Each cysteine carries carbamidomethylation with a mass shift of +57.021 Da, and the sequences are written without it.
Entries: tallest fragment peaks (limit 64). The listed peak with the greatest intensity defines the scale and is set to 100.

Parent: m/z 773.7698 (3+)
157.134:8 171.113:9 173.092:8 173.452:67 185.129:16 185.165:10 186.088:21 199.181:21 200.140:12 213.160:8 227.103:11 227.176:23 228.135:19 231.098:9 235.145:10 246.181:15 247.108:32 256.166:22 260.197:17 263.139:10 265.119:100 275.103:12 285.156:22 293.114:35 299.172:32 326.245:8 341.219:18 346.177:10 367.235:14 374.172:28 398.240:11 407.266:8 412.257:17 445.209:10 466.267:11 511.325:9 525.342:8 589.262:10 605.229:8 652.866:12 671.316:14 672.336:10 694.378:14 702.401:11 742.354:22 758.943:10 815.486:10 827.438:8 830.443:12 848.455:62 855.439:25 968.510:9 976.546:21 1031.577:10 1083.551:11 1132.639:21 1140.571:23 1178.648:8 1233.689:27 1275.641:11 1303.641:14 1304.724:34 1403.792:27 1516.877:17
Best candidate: EYVANLIIVATGVKPNTEFLK (99%)
Modified residues: none; Mass error: -0.4 ppm; Bond coverage: 11 of 20; Protein match: Pyridine nucleotide-disulfide oxidoreductase (ndh, D5RCL2); Species: Fusobacterium nucleatum; Observed mass: 2318.288 Da; Order taken from the database: E1-Y2, V3-L6, G12-V13, P15-E18, L20-K21
Ion assignments:
mz,ion
260.197,y2
407.266,y3
848.455,y7
976.546,y8
1132.639,y10
1233.689,y11
1304.724,y12
652.866,y12²⁺
1403.792,y13
702.401,y13²⁺
1516.877,y14
758.943,y14²⁺
815.486,y15²⁺
293.114,b2
830.443,y7-H2O
275.103,b2-H2O
374.172,b3-H2O
445.209,b4-H2O
672.336,b6-H2O
265.119,a2
171.113,internal-VA
173.092,internal-AT
185.165,internal-IV-CO
186.088,internal-AN
199.181,internal-LI-CO
200.140,internal-NL-CO
213.160,internal-IV
227.176,internal-LI
228.135,internal-NL
231.098,internal-TE
235.145,internal-YV-CO
263.139,internal-YV
285.156,internal-VAN
299.172,internal-ANL
326.245,internal-IIV
341.219,internal-NLI
398.240,internal-VANL
412.257,internal-ANLI
589.262,internal-PNTEF

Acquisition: The sample was prepared from Fusobacterium nucleatum subsp. nucleatum ATCC 23726. Gel band excision with in-gel trypsin digestion, or reduction/alkylation, acetone precipitation, Lys-C/trypsin digestion of total protein; nanoLC-MS/MS on Orbitrap Fusion ETD with EASY-nLC 1000; MaxQuant label-free quantification. The proteins were cleaved with trypsin. Run on Orbitrap Fusion, fragmented with HCD.